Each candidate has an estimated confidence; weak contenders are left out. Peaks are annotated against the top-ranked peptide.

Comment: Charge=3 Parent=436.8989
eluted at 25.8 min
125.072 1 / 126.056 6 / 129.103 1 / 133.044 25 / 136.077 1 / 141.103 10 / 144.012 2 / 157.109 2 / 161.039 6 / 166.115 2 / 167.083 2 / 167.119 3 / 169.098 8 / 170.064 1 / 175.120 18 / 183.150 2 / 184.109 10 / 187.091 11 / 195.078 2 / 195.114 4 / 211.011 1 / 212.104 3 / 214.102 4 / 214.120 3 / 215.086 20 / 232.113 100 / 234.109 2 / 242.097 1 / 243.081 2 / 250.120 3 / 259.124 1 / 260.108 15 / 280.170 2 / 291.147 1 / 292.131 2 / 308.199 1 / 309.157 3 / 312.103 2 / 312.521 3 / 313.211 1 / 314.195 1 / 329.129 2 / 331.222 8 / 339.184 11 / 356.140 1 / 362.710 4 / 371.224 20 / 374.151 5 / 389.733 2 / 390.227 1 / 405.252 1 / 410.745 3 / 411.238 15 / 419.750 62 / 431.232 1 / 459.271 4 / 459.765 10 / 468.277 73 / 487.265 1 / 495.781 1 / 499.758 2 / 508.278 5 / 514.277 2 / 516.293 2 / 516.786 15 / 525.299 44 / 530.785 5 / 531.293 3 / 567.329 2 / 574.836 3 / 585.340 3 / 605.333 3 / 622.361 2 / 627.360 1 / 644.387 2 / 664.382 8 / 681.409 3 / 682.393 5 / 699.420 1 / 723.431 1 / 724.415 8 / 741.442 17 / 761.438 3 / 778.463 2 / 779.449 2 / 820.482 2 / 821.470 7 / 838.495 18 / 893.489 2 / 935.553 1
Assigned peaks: 175.120 = y1 | 331.222 = y2 | 166.115 = y2++ | 644.387 = y5 | 741.442 = y6 | 371.224 = y6++ | 838.495 = y7 | 419.750 = y7++ | 935.553 = y8 | 468.277 = y8++ | 312.521 = y8+++ | 525.299 = y9++ | 574.836 = y10++ | 260.108 = b2 | 374.151 = b3 | 157.109 = y1-H2O | 313.211 = y2-H2O | 314.195 = y2-NH3 | 514.277 = y4-NH3 | 627.360 = y5-NH3 | 723.431 = y6-H2O | 724.415 = y6-NH3 | 362.710 = y6-NH3++ | 820.482 = y7-H2O | 821.470 = y7-NH3 | 410.745 = y7-H2O++ | 411.238 = y7-NH3++ | 459.271 = y8-H2O++ | 459.765 = y8-NH3++ | 516.293 = y9-H2O++ | 516.786 = y9-NH3++ | 242.097 = b2-H2O | 356.140 = b3-H2O | 133.044 = a1 | 232.113 = a2 | 167.119 = int. PP-CO | 184.109 = int. NP-CO | 195.114 = int. PP | 212.104 = int. NP | 214.120 = int. VN | 308.199 = int. PPL | 309.157 = int. NPP | 405.252 = int. PPPL | 508.278 = int. PPLAE | 567.329 = int. PLAER | 605.333 = int. PPPLAE | 664.382 = int. PPLAER
Best hit: C[Carbamidomethyl]VNPPPLAERR
Confidence: confident, 99%
PTMs: carbamidomethylation on C1 | Theoretical neutral mass: 1307.6768 Da | Error: -1.5 ppm | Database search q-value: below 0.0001 | Measured neutral mass: 1307.675 Da | Order not shown by the fragments: L7-E9

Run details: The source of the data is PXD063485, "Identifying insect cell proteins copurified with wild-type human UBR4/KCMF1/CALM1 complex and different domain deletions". The sample analysed here came from Trichoplusia ni. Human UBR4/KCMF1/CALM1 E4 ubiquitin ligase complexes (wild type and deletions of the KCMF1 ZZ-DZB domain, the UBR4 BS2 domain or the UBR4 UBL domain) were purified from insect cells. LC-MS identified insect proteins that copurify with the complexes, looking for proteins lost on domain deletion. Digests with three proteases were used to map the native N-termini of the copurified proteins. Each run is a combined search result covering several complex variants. Recorded for this sample: strain: High Five cells; material: purified recombinant human UBR4/KCMF1/CALM1 complex with copurified insect proteins; extract: HisTrap affinity and size-exclusion purification. The protease used was trypsin. Data were collected with HCD fragmentation on Orbitrap Exploris 480.